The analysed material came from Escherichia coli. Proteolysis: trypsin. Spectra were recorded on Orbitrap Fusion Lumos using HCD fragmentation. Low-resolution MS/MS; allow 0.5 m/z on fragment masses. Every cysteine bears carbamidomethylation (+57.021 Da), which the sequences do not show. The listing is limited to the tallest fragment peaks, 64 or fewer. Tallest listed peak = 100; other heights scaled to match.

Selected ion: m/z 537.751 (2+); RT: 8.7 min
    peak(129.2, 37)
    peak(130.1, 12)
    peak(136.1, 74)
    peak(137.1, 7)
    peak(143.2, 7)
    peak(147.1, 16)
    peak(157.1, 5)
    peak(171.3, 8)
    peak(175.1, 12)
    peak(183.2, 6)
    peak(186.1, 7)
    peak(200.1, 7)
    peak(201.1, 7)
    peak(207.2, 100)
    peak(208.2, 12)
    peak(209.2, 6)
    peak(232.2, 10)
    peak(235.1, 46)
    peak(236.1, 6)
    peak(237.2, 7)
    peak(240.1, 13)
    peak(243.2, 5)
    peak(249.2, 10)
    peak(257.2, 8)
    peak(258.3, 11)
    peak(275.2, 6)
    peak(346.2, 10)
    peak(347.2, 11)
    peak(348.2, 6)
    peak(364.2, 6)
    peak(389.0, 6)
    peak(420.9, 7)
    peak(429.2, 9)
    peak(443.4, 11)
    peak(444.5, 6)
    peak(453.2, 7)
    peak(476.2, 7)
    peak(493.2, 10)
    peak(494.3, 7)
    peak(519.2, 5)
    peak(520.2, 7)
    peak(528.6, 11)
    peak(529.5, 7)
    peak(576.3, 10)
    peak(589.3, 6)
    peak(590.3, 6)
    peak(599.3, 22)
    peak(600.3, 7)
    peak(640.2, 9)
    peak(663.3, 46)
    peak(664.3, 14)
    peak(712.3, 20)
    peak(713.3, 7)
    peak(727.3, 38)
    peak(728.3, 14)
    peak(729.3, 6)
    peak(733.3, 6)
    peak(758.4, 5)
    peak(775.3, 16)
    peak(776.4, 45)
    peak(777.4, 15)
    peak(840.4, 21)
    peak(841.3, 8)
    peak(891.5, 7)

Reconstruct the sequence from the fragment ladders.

Precursor m/z 537.751, charge 2+, neutral mass 1073.487 Da.

Reading the y ions from the C-terminus, with water plus a proton (19.018) as the start:
y1 147.1: +128.1 = K/Q
y2 275.2: +128.1 = K/Q
y3 346.2: +71.0 = A
y4 493.2: +147.0 = tentatively F, or M(+15.99)
y5 640.2: +147.0 = tentatively F, or M(+15.99)
y6 727.3: +87.1 = S
y7 840.4: +113.1 = L/I
Gap from the last y ion to MH+: 234.1 = a gap consistent with A + Y, or F + S, or H + P, or M(+15.99) + S

Here is the b series, read from the N-terminus and starting from a proton (1.007):
b2 235.1: +234.1 = a gap consistent with A + Y, or F + S, or H + P, or M(+15.99) + S
b3 348.2: +113.1 = L/I
b? 729.3: +381.1 = a gap that this step does not resolve
MH+ less water exceeds the last b ion by 327.2, corresponding to a gap that this step does not resolve

Putting the steps together: (234.1 Da)LS(147.0 Da)(147.0 Da)A(K/Q)(K/Q). This is not a full sequence. L = Leu or Ile.

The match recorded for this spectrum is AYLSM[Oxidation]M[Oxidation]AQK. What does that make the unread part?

234.1 Da is AY, whose residues add up to 234.100.
147.0 Da is M[Oxidation], whose residues add up to 147.035.
147.0 Da is M[Oxidation], whose residues add up to 147.035.
The whole peptide comes to 1073.489 Da, against 1073.487 measured.

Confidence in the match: secure
What each peak is:
- 129.2: y1-H2O
- 136.1: imm. Y
- 147.1: y1
- 207.2: a2
- 235.1: b2
- 257.2: y2-H2O
- 275.2: y2
- 346.2: y3
- 348.2: b3
- 364.2: y6++
- 420.9: y7++
- 476.2: y4-NH3
- 493.2: y4
- 528.6: prec-H2O++
- 640.2: y5
- 727.3: y6
- 728.3: y6 13C
- 729.3: b6
- 840.4: y7
- 841.3: y7 13C